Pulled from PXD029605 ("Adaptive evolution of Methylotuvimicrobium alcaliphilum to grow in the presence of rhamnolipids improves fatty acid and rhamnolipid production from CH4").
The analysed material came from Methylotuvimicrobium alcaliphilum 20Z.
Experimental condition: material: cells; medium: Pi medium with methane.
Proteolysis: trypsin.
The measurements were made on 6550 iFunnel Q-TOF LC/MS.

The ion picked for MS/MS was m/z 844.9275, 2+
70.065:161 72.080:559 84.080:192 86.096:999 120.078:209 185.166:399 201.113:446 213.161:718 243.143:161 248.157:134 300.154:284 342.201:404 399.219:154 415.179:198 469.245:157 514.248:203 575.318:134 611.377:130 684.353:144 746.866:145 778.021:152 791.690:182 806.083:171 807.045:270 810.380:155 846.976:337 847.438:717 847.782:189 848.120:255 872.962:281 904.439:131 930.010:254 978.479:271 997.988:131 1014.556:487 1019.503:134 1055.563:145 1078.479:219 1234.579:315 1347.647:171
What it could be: {"LVELGVSDWDIWEK": "90%"}
Modifications: none
Error: -3.1 ppm
Matched intensity: 42%
Species: Methylotuvimicrobium alcaliphilum
Order not fixed by the main ion series: L1-V2, G5-V6, S7-D10, I11-K14
Peak identities:
70.065 161 ?
72.080 559 imm(V)
84.080 192 imm(K-NH3)
86.096 999 imm(L/I)
120.078 209 ?
185.166 399 a2
201.113 446 ?
213.161 718 b2
243.143 161 ?
248.157 134 ?
300.154 284 int. ELG
342.201 404 b3
399.219 154 ?
415.179 198 ?
469.245 157 ?
514.248 203 ?
575.318 134 y4
611.377 130 b6
684.353 144 ?
746.866 145 ?
778.021 152 ?
791.690 182 ?
806.083 171 ?
807.045 270 ?
810.380 155 ?
846.976 337 ?
847.438 717 ?
847.782 189 ?
848.120 255 ?
872.962 281 ?
904.439 131 ?
930.010 254 ?
978.479 271 ?
997.988 131 ?
1014.556 487 ?
1019.503 134 ?
1055.563 145 ?
1078.479 219 y8
1234.579 315 y10
1347.647 171 y11